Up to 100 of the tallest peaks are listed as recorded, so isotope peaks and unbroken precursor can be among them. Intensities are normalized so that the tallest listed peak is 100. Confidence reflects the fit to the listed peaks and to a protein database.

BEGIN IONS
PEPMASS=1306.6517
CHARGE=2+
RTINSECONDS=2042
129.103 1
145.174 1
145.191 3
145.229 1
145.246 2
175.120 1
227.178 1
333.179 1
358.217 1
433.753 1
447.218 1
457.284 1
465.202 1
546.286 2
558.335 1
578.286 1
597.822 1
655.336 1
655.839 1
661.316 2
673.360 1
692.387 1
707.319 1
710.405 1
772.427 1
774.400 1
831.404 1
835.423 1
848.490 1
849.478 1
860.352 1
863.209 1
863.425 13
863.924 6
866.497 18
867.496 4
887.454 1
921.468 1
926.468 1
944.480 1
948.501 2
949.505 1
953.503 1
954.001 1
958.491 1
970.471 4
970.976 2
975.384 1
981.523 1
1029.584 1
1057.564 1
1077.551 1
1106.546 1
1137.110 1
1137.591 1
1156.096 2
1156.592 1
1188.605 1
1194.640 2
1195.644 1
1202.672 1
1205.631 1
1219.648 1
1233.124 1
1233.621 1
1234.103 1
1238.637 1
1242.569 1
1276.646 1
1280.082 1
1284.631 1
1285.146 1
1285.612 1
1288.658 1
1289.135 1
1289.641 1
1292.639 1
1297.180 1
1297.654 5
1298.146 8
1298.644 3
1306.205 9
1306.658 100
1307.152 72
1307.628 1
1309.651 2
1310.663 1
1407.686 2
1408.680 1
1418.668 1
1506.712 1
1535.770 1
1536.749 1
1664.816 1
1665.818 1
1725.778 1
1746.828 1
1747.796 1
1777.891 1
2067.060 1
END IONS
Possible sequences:
1. VSDYLEKIEKSDVNAFIDVNGEK (fairly confident, 90%)
Elemental formula: C115H182N28O41; Error: -4.9 ppm; Backbone bonds with an ion: 16 of 22; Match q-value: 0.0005; Source protein: Glutamyl-tRNA(Gln) amidotransferase subunit A (gatA, Q6LX43); Location: 6-28; Organism: Methanococcus maripaludis; Order taken from the database: V1-D3, S11-D12, N14-A15, G21-K23
Assignments: 333.179 = y3; 447.218 = y4; 546.286 = y5; 661.316 = y6; 774.400 = y7; 921.468 = y8; 1106.546 = y10; 1535.770 = y14; 1664.816 = y15; 1777.891 = y16; 953.503 = y17++; 1156.096 = y20++; 465.202 = b4; 578.286 = b5; 707.319 = b6; 835.423 = b7; 948.501 = b8; 1077.551 = b9; 1205.631 = b10; 1407.686 = b12; 2067.060 = b18; 129.103 = y1-H2O; 944.480 = y17-H2O++; 1188.605 = b10-NH3; 1297.654 = precursor-H2O++; 1306.658 = precursor++; 949.505 = b8 isotope; 954.001 = y17++ isotope; 1156.592 = y20++ isotope; 1298.146 = precursor-H2O++ isotope; 1298.644 = precursor-H2O++ 2nd isotope; 1307.152 = precursor++ isotope; 1408.680 = b12 isotope; 1665.818 = y15 isotope
Probable co-eluting peptide: LIMVTDVDGIMDDVNDPSTLHRR [z=2] - 175.120 = y1; 358.217 = b3; 457.284 = b4; 558.335 = b5; 673.360 = b6; 772.427 = b7; 866.497 = y7; 887.454 = b8; 981.523 = y8; 1057.564 = b10; 1194.640 = y10

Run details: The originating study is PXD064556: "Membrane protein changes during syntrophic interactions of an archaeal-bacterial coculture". The study covers Nitratidesulfovibrio vulgaris str. Hildenborough and Methanococcus maripaludis S2. The sample: treatment: monoculture; material: whole cells; medium: CCMA medium, anaerobic, 37 °C; time: stationary phase. The peptides come from proteins digested with trypsin. Mass spectrometer Orbitrap Exploris 480, fragmentation HCD.